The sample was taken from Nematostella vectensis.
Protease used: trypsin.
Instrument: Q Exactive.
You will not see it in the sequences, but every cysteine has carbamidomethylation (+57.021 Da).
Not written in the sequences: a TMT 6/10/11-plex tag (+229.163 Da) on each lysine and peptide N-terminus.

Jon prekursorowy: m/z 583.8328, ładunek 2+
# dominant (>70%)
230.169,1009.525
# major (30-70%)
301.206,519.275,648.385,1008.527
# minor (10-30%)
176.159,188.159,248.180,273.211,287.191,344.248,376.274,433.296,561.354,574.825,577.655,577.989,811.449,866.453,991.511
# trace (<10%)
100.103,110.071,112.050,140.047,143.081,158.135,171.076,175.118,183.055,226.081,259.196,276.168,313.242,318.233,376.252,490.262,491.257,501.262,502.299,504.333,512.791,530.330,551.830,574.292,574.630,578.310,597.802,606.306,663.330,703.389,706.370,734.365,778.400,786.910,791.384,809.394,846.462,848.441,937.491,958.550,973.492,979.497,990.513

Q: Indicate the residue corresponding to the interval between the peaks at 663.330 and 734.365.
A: gap=71.035; residue=alanine (A); residue mass=71.037

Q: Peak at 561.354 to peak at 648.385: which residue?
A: Spacing 87.031 -> serine (S), residue mass 87.032.

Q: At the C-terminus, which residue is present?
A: It is lysine (K).

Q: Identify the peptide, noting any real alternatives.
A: AW[Dioxidation]SGAGK [0.90]

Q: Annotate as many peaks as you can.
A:
230.169: whole tag
273.211: a1+
301.206: b1+
376.274: y1+
433.296: y2+
501.262: b2-H2O+
504.333: y3+
519.275: b2+
561.354: y4+
574.825: prec-H2O++
578.310: a3+
606.306: b3+
648.385: y5+
663.330: b4+
706.370: a5+
734.365: b5+
791.384: b6+
848.441: y6-H2O+
866.453: y6+

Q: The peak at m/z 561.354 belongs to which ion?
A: For m/z 561.354, the assignment is y4+: the last 4 residues (GAGK), charge 1+.

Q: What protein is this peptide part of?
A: Gelsolin-like domain-containing protein (NEMVEDRAFT_v1g177729, A7RGU9), residues 38 to 44.